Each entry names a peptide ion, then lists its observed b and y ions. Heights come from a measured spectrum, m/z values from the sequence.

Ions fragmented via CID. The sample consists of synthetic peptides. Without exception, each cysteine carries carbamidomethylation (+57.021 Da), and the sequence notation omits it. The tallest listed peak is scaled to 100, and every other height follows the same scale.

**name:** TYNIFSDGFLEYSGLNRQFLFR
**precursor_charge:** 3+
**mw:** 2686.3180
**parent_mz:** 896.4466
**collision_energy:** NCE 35
mass | abundance (%) | Annotation
265.118 | 1 | b2
379.161 | 4 | b3
492.245 | 4 | b4
639.314 | 3 | b5
700.875 | 2 | y11^2
726.346 | 1 | b6
765.397 | 3 | y12^2
821.939 | 4 | y13^2
841.373 | 1 | b7
866.500 | 1 | y6
923.984 | 10 | y15^2
981.497 | 11 | y16^2
1025.013 | 38 | y17^2
1098.547 | 100 | y18^2
1155.089 | 18 | y19^2
1212.111 | 46 | y20^2
$$$$

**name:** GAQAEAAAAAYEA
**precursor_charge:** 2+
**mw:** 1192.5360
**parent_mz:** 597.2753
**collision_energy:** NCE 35
mass | abundance (%) | Annotation
328.162 | 4 | b4
382.161 | 4 | y3
453.198 | 75 | y4
457.204 | 9 | b5
524.235 | 55 | y5
528.241 | 16 | b6
666.309 | 16 | y7
670.315 | 64 | b8
737.346 | 11 | y8
741.353 | 100 | b9
866.389 | 4 | y9
$$$$

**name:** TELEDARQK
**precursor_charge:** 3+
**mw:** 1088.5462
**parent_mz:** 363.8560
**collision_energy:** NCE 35
mass | abundance (%) | Annotation
147.113 | 2 | y1
231.098 | 20 | b2
251.658 | 57 | y4^2
309.172 | 3 | y5^2
344.182 | 2 | b3
373.693 | 5 | y6^2
430.235 | 100 | y7^2
431.272 | 2 | y3
472.228 | 2 | b8^2
494.757 | 12 | y8^2
588.251 | 9 | b5
$$$$

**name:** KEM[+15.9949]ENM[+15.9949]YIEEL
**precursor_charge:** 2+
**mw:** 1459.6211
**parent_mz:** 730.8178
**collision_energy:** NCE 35
mass | abundance (%) | Annotation
261.145 | 3 | y2
390.187 | 7 | y3
479.686 | 2 | b7^2
503.271 | 3 | y4
534.223 | 3 | b4
536.228 | 7 | b8^2
600.749 | 31 | b9^2
648.266 | 3 | b5
665.271 | 100 | b10^2
666.334 | 7 | y5
795.301 | 5 | b6
813.370 | 2 | y6
927.413 | 2 | y7
958.365 | 10 | b7
1071.448 | 44 | b8
1200.491 | 24 | b9
1203.491 | 1 | y9
1329.534 | 2 | b10
1332.533 | 2 | y10
$$$$

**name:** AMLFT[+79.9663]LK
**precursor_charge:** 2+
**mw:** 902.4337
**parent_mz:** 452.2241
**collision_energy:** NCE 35
mass | abundance (%) | Annotation
147.113 | 2 | y1
203.085 | 31 | b2
260.197 | 3 | y2
316.169 | 12 | b3
351.185 | 5 | y5^2
416.706 | 4 | y6^2
441.211 | 8 | y3
463.237 | 1 | b4
588.279 | 33 | y4
701.363 | 100 | y5
832.404 | 2 | y6
$$$$

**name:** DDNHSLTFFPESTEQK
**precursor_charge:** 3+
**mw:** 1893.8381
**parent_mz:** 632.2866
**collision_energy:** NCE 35
mass | abundance (%) | Annotation
275.171 | 2 | y2
392.167 | 2 | b7^2
404.214 | 1 | y3
409.698 | 100 | y7^2
465.701 | 6 | b8^2
482.163 | 1 | b4
483.232 | 26 | y8^2
505.262 | 4 | y4
539.235 | 46 | b9^2
556.767 | 3 | y9^2
587.762 | 5 | b10^2
592.294 | 8 | y5
607.290 | 1 | y10^2
652.283 | 4 | b11^2
682.279 | 3 | b6
695.799 | 4 | b12^2
721.336 | 8 | y6
746.323 | 2 | b13^2
783.327 | 4 | b7
810.844 | 2 | b14^2
818.389 | 94 | y7
874.874 | 5 | b15^2
930.395 | 20 | b8
965.457 | 6 | y8
1077.464 | 33 | b9
$$$$

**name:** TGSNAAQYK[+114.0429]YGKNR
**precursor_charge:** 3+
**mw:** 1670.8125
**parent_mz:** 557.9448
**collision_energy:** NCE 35
mass | abundance (%) | Annotation
159.076 | 2 | b2
175.119 | 2 | y1
246.108 | 5 | b3
289.162 | 2 | y2
319.174 | 2 | y5^2
360.151 | 4 | b4
417.257 | 6 | y3
431.188 | 6 | b5
440.243 | 10 | y6^2
474.278 | 8 | y4
502.226 | 10 | b6
518.246 | 24 | b9^2
521.775 | 36 | y7^2
585.804 | 16 | y8^2
599.778 | 5 | b10^2
621.323 | 100 | y9^2
628.289 | 7 | b11^2
630.284 | 3 | b7
637.342 | 8 | y5
656.841 | 58 | y10^2
692.336 | 5 | b12^2
713.863 | 51 | y11^2
749.358 | 24 | b13^2
757.379 | 96 | y12^2
785.890 | 51 | y13^2
793.348 | 1 | b8
879.480 | 1 | y6
1035.485 | 1 | b9
1042.543 | 1 | y7
$$$$

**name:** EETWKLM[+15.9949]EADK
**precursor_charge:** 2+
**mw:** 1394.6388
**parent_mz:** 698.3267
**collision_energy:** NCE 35
mass | abundance (%) | Annotation
259.092 | 4 | b2
262.140 | 10 | y2
333.177 | 18 | y3
360.140 | 7 | b3
394.203 | 1 | b6^2
425.721 | 4 | y7^2
462.219 | 14 | y4
518.760 | 14 | y8^2
532.242 | 2 | b8^2
546.219 | 8 | b4
567.760 | 2 | b9^2
569.284 | 100 | y9^2
609.255 | 36 | y5
625.274 | 18 | b10^2
633.805 | 32 | y10^2
674.314 | 4 | b5
722.339 | 61 | y6
787.398 | 16 | b6
850.434 | 51 | y7
934.434 | 6 | b7
1036.513 | 22 | y8
1063.476 | 11 | b8
1134.514 | 7 | b9
1137.561 | 14 | y9
1249.541 | 24 | b10
1266.604 | 1 | y10
$$$$

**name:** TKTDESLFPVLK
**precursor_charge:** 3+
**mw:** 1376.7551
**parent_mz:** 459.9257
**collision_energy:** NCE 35
mass | abundance (%) | Annotation
147.113 | 2 | y1
228.663 | 11 | y4^2
230.150 | 4 | b2
260.197 | 12 | y2
288.137 | 3 | b5^2
302.197 | 27 | y5^2
331.653 | 13 | b6^2
359.265 | 20 | y3
388.195 | 34 | b7^2
402.255 | 11 | y7^2
446.225 | 3 | b4
456.318 | 2 | y4
510.256 | 1 | b9^2
559.790 | 2 | b10^2
574.814 | 2 | y10^2
575.267 | 14 | b5
603.386 | 100 | y5
616.332 | 7 | b11^2
662.299 | 19 | b6
716.471 | 12 | y6
775.383 | 17 | b7
803.503 | 3 | y7
922.452 | 3 | b8
$$$$

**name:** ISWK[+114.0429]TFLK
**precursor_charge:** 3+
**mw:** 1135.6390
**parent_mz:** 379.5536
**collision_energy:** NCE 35
mass | abundance (%) | Annotation
147.113 | 3 | y1
201.123 | 16 | b2
204.136 | 1 | y3^2
254.660 | 3 | y4^2
260.197 | 6 | y2
315.174 | 31 | b4^2
365.698 | 5 | b5^2
387.203 | 1 | b3
407.265 | 12 | y3
439.232 | 2 | b6^2
468.769 | 77 | y6^2
495.774 | 3 | b7^2
508.313 | 34 | y4
512.285 | 100 | y7^2
629.341 | 2 | b4
750.451 | 2 | y5
$$$$

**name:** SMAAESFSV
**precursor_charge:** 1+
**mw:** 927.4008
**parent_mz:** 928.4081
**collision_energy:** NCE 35
mass | abundance (%) | Annotation
490.197 | 12 | b5
568.261 | 13 | y5
577.229 | 43 | b6
639.298 | 10 | y6
710.336 | 18 | y7
724.297 | 56 | b7
811.329 | 100 | b8
841.376 | 2 | y8
$$$$